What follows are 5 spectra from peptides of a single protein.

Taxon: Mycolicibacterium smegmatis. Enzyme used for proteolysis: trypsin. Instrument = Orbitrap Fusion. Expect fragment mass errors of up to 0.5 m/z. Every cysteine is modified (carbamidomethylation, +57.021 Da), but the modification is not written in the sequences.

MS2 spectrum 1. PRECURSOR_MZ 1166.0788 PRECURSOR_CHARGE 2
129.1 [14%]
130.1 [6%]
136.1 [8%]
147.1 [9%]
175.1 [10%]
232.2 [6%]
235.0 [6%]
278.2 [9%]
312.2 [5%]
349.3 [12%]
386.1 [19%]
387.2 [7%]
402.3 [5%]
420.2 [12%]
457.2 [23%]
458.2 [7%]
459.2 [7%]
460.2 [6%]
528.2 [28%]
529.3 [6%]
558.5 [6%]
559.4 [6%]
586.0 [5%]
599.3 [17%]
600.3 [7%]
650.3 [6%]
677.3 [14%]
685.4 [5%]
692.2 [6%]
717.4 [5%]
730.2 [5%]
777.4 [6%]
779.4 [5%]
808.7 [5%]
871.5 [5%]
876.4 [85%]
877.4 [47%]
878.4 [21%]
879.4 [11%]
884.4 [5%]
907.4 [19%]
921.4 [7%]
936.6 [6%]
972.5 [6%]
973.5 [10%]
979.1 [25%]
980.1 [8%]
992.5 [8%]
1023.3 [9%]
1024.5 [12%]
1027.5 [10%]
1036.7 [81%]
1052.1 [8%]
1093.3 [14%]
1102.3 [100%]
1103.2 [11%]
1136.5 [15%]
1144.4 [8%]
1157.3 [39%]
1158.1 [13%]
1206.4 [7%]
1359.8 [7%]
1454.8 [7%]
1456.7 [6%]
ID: VYREETEPLLEYYRDDLK
Confidence: high
Fragment annotation:
1036.7 b16²⁺
1157.3 parent-H2O²⁺
979.1 b15²⁺
907.4 b7
677.3 b5
1093.3 b17²⁺
129.1 y1-H2O
147.1 y1
136.1 imm Y
1359.8 b11
235.0 a2
777.4 y12²⁺
972.5 y7
402.3 b3-NH3

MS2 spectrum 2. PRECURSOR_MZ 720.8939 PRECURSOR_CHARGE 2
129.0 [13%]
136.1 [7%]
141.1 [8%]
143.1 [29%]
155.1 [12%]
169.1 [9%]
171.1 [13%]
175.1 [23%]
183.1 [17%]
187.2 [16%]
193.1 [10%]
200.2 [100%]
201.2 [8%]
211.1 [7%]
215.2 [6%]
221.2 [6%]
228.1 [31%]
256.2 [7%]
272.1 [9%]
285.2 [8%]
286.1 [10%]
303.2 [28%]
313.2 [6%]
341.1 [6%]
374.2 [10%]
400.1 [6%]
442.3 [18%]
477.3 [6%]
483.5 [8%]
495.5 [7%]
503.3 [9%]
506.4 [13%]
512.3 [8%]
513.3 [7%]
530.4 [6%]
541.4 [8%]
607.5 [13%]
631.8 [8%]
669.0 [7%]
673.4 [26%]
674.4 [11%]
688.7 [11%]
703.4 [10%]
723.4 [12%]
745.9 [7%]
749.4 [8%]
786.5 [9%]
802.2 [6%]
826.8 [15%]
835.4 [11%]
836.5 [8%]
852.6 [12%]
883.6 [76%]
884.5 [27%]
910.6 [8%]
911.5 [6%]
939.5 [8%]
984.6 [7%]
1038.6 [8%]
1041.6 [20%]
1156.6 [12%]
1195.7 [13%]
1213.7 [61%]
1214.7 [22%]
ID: NIGDGTPLGLEAKR
Confidence: high
Fragment annotation:
200.2 a2
883.6 y8
1213.7 y12
228.1 b2
303.2 y2
884.5 y8 iso1
673.4 y6
175.1 y1
1214.7 y12 iso1
1041.6 y10
442.3 y8²⁺
1195.7 y12-H2O
607.5 y12²⁺
1156.6 y11
674.4 y6 iso1
374.2 y3
286.1 y2-NH3
786.5 y7
503.3 y4
910.6 a10
211.1 b2-NH3
984.6 y9
530.4 a6
400.1 b4

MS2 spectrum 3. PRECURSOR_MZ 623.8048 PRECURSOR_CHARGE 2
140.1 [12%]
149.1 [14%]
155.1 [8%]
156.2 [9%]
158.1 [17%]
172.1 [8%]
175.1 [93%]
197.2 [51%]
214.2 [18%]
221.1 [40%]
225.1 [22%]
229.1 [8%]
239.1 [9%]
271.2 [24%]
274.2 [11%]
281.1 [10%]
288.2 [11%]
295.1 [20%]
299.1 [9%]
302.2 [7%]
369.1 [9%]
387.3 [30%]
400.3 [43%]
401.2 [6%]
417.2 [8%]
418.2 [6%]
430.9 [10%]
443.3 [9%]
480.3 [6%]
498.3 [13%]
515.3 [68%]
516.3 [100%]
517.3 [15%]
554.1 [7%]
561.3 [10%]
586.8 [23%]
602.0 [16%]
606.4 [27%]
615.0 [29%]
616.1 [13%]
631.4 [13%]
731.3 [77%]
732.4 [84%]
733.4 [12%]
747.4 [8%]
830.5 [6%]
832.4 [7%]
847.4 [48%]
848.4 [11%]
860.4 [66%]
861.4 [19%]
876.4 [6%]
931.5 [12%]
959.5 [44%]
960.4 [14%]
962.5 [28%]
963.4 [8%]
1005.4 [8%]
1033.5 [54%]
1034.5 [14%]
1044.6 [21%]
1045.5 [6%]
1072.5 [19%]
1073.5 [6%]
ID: GRADDTDEVIR
Confidence: high
Fragment annotation:
516.3 y4
175.1 y1
732.4 y6
731.3 b7
515.3 b5
860.4 b8
1033.5 y9
197.2 b2-NH3
847.4 y7
959.5 b9
400.3 b4
387.3 y3
615.0 parent-H2O²⁺
962.5 y8
271.2 y2-NH3
1044.6 a10
1072.5 b10
861.4 b8 iso1
214.2 b2
517.3 y4 iso1
960.4 b9 iso1
1034.5 y9 iso1
498.3 b5-NH3
631.4 y5
733.4 y6 iso1
288.2 y2
848.4 y7 iso1
430.9 b8²⁺
963.4 y8 iso1
832.4 a8
401.2 b4 iso1
1073.5 b10 iso1
480.3 b9²⁺
830.5 y7-NH3

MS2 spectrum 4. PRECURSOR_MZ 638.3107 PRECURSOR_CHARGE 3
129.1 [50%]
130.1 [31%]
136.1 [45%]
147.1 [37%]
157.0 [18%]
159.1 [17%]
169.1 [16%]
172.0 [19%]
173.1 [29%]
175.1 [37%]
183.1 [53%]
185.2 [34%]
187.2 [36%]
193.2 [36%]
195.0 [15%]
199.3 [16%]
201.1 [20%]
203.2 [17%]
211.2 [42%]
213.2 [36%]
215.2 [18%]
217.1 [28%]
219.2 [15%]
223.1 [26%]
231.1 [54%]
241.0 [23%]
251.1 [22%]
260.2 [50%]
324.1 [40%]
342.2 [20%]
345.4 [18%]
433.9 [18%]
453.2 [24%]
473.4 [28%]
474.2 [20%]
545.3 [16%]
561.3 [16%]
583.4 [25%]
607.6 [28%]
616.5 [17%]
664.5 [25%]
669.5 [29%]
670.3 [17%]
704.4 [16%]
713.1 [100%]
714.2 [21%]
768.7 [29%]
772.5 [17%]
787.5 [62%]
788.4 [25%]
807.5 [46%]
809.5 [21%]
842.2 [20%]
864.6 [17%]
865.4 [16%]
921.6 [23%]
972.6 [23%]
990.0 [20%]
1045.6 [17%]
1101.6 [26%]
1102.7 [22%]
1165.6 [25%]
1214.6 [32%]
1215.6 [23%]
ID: EETEPLLEYYRDDLK
Confidence: high
Fragment annotation:
713.1 y11²⁺
231.1 a2
129.1 y1-H2O
260.2 y2
136.1 imm Y
147.1 y1
1214.6 y9
1101.6 y8
664.5 y10²⁺
241.0 b2-H2O
972.6 y7
1215.6 y9 iso1
1102.7 y8 iso1
809.5 y6
342.2 b3-H2O

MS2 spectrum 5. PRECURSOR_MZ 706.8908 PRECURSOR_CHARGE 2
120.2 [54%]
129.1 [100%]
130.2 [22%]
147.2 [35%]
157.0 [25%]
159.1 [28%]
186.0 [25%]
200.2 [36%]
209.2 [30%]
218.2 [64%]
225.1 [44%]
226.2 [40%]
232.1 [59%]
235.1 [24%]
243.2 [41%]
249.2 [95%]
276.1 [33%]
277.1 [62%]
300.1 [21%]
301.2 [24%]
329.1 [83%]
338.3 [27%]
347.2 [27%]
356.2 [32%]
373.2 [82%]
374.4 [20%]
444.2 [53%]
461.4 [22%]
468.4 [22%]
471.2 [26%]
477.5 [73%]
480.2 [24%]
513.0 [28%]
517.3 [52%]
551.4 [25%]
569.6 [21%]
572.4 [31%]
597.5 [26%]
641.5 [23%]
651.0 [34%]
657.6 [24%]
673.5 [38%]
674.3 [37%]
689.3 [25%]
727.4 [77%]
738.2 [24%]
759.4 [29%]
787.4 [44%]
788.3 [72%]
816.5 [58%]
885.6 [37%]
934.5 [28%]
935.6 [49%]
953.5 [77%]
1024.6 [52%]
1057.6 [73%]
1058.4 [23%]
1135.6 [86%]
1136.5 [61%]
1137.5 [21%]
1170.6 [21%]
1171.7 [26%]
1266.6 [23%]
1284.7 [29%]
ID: KNIGDGTPLGLEAK
Confidence: high
Fragment annotation:
129.1 y1-H2O
953.5 b10
727.4 y7
1057.6 y11
218.2 y2
517.3 y5
935.6 b10-H2O
225.1 b2-H2O
243.2 b2
885.6 y9
200.2 y2-H2O
147.2 y1
356.2 b3
1284.7 y13
338.3 b3-H2O
347.2 y3
1058.4 y11 iso1
1170.6 y12

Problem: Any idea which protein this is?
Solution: Adenylate kinase (adk, A0QSH8).

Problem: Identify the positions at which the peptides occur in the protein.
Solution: KNIGDGTPLGLEAK (37-50), NIGDGTPLGLEAKR (38-51), GRADDTDEVIR (128-138), VYREETEPLLEYYRDDLK (143-160), EETEPLLEYYRDDLK (146-160).

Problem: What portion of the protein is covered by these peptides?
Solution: The protein has 181 residues and they cover 44 of them (24%).